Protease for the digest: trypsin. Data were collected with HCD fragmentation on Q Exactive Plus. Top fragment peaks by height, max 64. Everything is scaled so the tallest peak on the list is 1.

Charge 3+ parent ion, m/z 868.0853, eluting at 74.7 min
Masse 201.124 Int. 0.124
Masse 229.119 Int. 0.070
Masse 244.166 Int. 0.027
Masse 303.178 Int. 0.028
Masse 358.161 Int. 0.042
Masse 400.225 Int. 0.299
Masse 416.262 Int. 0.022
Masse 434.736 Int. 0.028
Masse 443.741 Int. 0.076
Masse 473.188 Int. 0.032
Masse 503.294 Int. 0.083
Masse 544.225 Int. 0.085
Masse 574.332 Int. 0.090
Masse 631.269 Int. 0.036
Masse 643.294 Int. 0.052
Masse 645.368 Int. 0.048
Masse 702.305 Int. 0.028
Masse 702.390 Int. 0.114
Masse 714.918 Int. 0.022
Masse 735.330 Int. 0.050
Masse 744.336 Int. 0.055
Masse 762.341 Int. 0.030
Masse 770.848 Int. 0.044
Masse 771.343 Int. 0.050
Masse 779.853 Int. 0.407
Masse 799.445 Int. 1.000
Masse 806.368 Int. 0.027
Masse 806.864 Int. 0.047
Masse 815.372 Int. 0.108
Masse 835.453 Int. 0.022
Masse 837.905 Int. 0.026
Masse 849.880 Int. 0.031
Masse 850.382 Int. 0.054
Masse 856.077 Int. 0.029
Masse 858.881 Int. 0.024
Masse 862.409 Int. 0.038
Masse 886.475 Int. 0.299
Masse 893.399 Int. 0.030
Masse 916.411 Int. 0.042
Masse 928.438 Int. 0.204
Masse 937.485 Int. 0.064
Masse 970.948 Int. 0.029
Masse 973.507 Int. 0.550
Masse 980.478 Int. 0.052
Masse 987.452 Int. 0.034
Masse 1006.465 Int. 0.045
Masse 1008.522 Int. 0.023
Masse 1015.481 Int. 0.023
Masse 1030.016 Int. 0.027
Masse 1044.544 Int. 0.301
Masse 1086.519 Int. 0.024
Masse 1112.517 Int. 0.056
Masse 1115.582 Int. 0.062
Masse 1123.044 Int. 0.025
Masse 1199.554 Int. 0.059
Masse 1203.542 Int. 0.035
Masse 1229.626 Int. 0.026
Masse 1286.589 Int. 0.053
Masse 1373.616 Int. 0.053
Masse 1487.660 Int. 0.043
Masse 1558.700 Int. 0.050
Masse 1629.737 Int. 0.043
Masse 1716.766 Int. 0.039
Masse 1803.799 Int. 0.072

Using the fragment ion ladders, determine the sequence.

The precursor is at m/z 868.0853, its charge is 3+, and its neutral mass is 2601.234 Da.

y-ion series, C-terminus onward, starting at 19.018 (water plus a proton):
y2 303.178: +284.160 = maybe Q + R; order not shown
y3 416.262: +113.084 = L/I
y4 503.294: +87.032 = S
y5 574.332: +71.038 = A
y6 645.368: +71.036 = A
y7 702.390: +57.022 = G
y8 799.445: +97.055 = P
y9 886.475: +87.030 = S
y10 973.507: +87.032 = S
y11 1044.544: +71.037 = A
y12 1115.582: +71.038 = A
y13 1229.626: +114.044 = N
Last y -> MH+ (whole peptide): 1372.62 = an open gap

b series, read from the N-terminus, beginning at a proton (1.007):
b2 229.119: +228.112 = maybe D + L/I, or E + V, or M + P; order not shown
b3 358.161: +129.042 = E
b4 473.188: +115.027 = D
b5 544.225: +71.037 = A
b6 643.294: +99.069 = V
b8 928.438: +285.144 = maybe E + R, or V + W; order not shown
b10 1112.517: +184.079 = maybe P + S; order not shown
b11 1199.554: +87.037 = S
b12 1286.589: +87.035 = S
b13 1373.616: +87.027 = S
b14 1487.660: +114.044 = N
b15 1558.700: +71.040 = A
b16 1629.737: +71.037 = A
b17 1716.766: +87.029 = S
b18 1803.799: +87.033 = S

These steps get as far as [228.112 Da]EDAV[285.144 Da][184.079 Da]SSSNAASSPGAASL[284.160 Da], leaving the gaps open. L = Leu or Ile.

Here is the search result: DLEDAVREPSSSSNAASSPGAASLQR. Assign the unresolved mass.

- DL: calculated 228.111, observed 228.112
- RE: calculated 285.144, observed 285.144
- PS: calculated 184.085, observed 184.079
- QR: calculated 284.160, observed 284.160
Peptide mass: 2601.227 Da (calculated).

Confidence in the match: very high
Matched peaks: y8 = 799.445; y10 = 973.507; b15(2+) = 779.853; y11 = 1044.544; y8(2+) = 400.225; y9 = 886.475; b8 = 928.438; a2 = 201.124; y7 = 702.390; b16(2+) = 815.372; y5 = 574.332; b5 = 544.225; y4 = 503.294; y9(2+) = 443.741; b18 = 1803.799; b2 = 229.119; y12 = 1115.582; b11 = 1199.554; b10 = 1112.517; b14(2+) = 744.336; b17-NH3(2+) = 850.382; b12 = 1286.589; b13 = 1373.616; y20(2+) = 980.478; b6 = 643.294; b15-NH3(2+) = 771.343; b15 = 1558.700; b14-H2O(2+) = 735.330; y6 = 645.368; b16-NH3(2+) = 806.864; b15-H2O(2+) = 770.848; b16 = 1629.737; b14 = 1487.660; b3 = 358.161; b17 = 1716.766; precursor-NH3(3+) = 862.409; b4 = 473.188; b17-H2O(2+) = 849.880; b18-H2O(2+) = 893.399; y9-H2O(2+) = 434.736; y2 = 303.178; y21(2+) = 1030.016; b16-H2O(2+) = 806.368; y13 = 1229.626; y18(2+) = 837.905; y23(2+) = 1123.044; b17(2+) = 858.881; y3 = 416.262